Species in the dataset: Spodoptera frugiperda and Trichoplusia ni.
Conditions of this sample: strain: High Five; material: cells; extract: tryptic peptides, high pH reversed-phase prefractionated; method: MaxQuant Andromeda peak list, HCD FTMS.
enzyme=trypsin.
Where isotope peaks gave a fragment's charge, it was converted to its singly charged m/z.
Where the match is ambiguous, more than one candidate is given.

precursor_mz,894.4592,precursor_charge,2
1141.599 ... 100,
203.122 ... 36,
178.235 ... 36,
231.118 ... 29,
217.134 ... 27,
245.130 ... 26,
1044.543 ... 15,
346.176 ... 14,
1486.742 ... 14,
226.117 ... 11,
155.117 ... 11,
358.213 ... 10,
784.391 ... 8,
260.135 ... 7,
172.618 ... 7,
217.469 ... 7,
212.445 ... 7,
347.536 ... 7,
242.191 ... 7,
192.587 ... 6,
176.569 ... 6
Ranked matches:
1. VMAPFTPFLTELMYK 90%
Formula: C86H130N16O21S2
Calculated mass: 1786.9038 Da
Intensity explained: 68%
Observed mass: 1786.904 Da
Peak labels: a2 at 203.122, int(PF-CO) at 217.134, b2 at 231.118, int(PF) at 245.130, int(PFT) at 346.176, int(PFL) at 358.213, y6 at 784.391, y8 at 1044.543, y9 at 1141.599